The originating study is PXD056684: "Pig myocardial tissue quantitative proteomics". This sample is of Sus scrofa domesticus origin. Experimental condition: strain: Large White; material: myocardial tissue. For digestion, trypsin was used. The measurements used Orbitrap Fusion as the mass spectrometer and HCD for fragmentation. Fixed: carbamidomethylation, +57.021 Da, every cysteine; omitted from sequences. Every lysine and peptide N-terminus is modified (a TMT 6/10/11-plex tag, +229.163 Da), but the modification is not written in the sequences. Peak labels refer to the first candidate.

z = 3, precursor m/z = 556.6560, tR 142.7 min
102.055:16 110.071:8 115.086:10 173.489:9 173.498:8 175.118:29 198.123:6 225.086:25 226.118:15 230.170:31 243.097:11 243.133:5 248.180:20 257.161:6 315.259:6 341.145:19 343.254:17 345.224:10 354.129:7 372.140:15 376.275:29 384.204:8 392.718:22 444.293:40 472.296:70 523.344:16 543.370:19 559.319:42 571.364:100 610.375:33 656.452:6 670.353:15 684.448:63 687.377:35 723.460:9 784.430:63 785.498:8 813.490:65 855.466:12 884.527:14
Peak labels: 175.118 y1, 345.224 y3, 444.293 y4, 559.319 y5, 687.377 y6, 784.430 y7, 392.718 y7^2+, 855.466 y8, 343.254 b1, 472.296 b2, 571.364 b3, 684.448 b4, 813.490 b5, 884.527 b6, 257.161 y2-NH3, 670.353 y6-NH3, 384.204 y7-NH3^2+, 315.259 a1, 543.370 a3, 656.452 a4, 785.498 a5, 198.123 int PQ-CO, 226.118 int PQ, 243.133 int LE, 341.145 int PQD, 102.055 imm E, 230.170 intact tag
Peptide call: LEVLEAPQDVAVR (secure)
Modifications: only the fixed ones
Monoisotopic mass: 1666.9457 Da
Mass error: +0.3 ppm
Bond coverage: 11 of 12
Residues whose order the peaks leave open: A11-V12